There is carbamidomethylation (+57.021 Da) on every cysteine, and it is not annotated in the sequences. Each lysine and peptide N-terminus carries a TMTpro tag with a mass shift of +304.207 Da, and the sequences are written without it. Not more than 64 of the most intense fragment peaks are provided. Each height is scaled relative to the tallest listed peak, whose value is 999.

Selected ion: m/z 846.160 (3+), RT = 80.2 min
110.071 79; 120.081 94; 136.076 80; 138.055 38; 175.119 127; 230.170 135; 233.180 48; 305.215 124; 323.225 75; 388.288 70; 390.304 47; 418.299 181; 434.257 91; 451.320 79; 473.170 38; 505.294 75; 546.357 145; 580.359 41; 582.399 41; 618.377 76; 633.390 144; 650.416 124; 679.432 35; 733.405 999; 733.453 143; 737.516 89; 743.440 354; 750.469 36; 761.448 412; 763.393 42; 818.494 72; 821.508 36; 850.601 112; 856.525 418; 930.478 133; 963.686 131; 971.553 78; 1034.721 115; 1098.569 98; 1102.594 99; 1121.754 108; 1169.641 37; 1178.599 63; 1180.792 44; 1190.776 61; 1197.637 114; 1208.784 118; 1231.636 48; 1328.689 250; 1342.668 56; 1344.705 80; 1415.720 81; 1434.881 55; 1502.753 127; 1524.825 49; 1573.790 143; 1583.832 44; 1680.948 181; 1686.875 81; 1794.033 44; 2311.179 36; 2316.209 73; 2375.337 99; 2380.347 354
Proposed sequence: KIIASSPEMDLPTVSALR
Estimated confidence: confident
Modified residues: only the fixed ones
Molecular formula: C100[13C]14H196N24[15N]4O33S
Calculated mass: 2535.4591 Da
Matched intensity: 39%
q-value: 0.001
From protein: Pyrroline-5-carboxylate reductase 2 (Pycr2, Q6AY23)
Location: 29-46
Protein's organism: Rattus norvegicus
Neutral mass: 2535.458 Da
Peak annotations: y1 (175.119), intact tag (305.215), int(PEMD) (473.170), b1 (737.516), y7 (743.440), b2 (850.601), y8 (856.525), b3 (963.686), y9 (971.553), b4 (1034.721), y10 (1102.594), b5 (1121.754), a6 (1180.792), b6-H2O (1190.776), b6 (1208.784), y11 (1231.636), y12 (1328.689), y13 (1415.720), b8 (1434.881), y14 (1502.753), y15 (1573.790), b10 (1680.948), y16 (1686.875), b11 (1794.033)

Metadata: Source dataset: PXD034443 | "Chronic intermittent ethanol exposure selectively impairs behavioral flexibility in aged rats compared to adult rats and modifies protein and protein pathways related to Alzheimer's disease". The sample analysed here came from Rattus norvegicus. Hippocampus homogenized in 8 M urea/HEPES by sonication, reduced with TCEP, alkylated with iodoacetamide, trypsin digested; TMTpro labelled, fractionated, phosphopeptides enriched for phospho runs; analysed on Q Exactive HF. Sample conditions: material: hippocampus; time: young adult (8 weeks old at start); tmt mix: ethanol gavage and water gavage rats; fraction: 12. For digestion, trypsin was used. The instrument used was Q Exactive HF.